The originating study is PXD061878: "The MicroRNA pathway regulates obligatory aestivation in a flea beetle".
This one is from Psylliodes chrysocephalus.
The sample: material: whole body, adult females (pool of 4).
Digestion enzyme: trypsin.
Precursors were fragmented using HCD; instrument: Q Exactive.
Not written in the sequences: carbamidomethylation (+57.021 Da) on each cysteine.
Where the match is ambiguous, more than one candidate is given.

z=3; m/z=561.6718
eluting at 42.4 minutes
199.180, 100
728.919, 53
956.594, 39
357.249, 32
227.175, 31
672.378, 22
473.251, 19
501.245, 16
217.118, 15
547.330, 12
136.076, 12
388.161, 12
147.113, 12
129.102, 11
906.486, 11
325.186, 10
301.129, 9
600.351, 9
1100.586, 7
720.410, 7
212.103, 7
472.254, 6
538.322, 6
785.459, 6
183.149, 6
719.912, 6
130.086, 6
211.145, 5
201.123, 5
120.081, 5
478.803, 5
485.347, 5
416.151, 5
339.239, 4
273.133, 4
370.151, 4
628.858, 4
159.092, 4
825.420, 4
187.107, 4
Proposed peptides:
#1 LIISYHPNIFKPLK (prob. 99%)
Modifications: none | Calculated monoisotopic mass: 1681.9919 Da | Precursor mass error: +1.0 ppm
Marked peaks: 120.081 Imm-F | 129.102 y1-H2O | 130.086 y1-NH3 | 136.076 Imm-Y | 147.113 y1 | 183.149 int(PL-CO) | 199.180 a2 | 201.123 int(IS) | 211.145 int(PL) | 212.103 int(PN) | 227.175 b2 | 273.133 int(YH-CO) | 301.129 int(YH) | 325.186 int(PNI) | 339.239 y3-H2O | 357.249 y3 | 370.151 int(SYH-H2O) | 388.161 int(SYH) | 472.254 int(PNIF) | 478.803 y8²⁺ | 485.347 y4 | 501.245 int(ISYH) | 547.330 y9²⁺ | 600.351 int(PNIFK) | 628.858 y10²⁺ | 672.378 y11²⁺ | 719.912 y12-H2O²⁺ | 720.410 y12-NH3²⁺ | 728.919 y12²⁺ | 785.459 y13²⁺ | 956.594 y8